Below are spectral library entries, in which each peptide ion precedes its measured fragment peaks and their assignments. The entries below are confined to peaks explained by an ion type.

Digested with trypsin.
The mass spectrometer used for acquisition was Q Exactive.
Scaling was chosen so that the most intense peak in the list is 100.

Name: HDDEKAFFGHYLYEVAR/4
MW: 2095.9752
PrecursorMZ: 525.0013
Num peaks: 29
120.081 50 immonium F
136.076 100 immonium Y
158.092 9 y1-NH3
167.093 9 internal-GH-CO
175.119 31 y1
195.088 12 internal-GH
229.131 10 y2-NH3
246.156 8 y2
249.160 11 internal-YL-CO
253.093 28 b2
277.155 7 internal-YL
293.113 14 internal-YE
328.197 6 y3-NH3
339.646 6 b6-H2O 2+
342.155 7 internal-FGH
345.224 22 y3
348.650 5 b6 2+
350.109 13 b3-H2O
358.151 5 internal-GHY
368.120 24 b3
469.166 5 a4
474.267 21 y4
497.163 11 b4
592.759 20 b10 2+
637.330 49 y5
750.415 31 y6
913.478 25 y7
1047.449 6 b9
1107.558 6 y9
P(correct): 0.99